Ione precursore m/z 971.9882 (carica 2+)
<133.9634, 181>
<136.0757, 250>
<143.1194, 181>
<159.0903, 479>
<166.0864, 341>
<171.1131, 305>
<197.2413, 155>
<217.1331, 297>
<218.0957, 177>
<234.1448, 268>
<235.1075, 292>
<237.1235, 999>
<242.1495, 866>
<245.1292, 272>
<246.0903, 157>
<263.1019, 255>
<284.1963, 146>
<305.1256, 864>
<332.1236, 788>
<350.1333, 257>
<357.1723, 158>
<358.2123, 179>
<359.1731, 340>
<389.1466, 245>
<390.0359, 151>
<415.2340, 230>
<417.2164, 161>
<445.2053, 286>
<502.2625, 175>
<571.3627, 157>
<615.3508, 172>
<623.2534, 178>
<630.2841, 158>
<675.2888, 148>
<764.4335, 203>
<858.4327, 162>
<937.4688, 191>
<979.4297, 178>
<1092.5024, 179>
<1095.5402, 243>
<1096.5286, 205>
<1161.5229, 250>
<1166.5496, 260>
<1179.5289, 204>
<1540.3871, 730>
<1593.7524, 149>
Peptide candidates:
* DFSIC(+57.02)LDQLSPFIGLAF (confidence 99%)
Modifications: carbamidomethylation on C5 | Chemical formula: C91H135N19O26S | Calculated monoisotopic mass: 1941.9546 Da | Share of listed intensity explained: 47% | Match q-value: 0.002 | Protein match: Apolipophorin (PSYICH_LOCUS3168, A0A9P0CET2) | Specificity: one end was not made by the enzyme | Order not shown by the fragments: D1-F2, I4-C5, L6-Q8, P11-G14
Peaks accounted for: 166.0864 y1 | 237.1235 y2 | 764.4335 y7 | 263.1019 b2 | 350.1333 b3 | 623.2534 b5 | 979.4297 b8 | 1092.5024 b9 | 1179.5289 b10 | 1593.7524 b14 | 332.1236 b3-H2O | 445.2053 b4-H2O | 1161.5229 b10-H2O | 235.1075 a2 | 242.1495 int(GLA) | 284.1963 int(IGL) | 358.2123 int(PFI) | 389.1466 int(C(+57.02)LD) | 415.2340 int(PFIG)

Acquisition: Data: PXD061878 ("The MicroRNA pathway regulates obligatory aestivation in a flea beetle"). Biological source: Psylliodes chrysocephalus. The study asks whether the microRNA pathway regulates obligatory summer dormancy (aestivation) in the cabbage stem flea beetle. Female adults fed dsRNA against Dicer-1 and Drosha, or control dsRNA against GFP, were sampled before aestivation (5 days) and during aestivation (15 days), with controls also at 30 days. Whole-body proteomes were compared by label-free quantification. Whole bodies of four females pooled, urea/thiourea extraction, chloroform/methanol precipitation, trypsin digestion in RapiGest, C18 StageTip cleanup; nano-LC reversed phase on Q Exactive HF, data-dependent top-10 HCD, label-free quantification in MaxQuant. The sample: material: whole body, adult females (pool of 4). The enzyme used for digestion was trypsin. Fragmentation = HCD.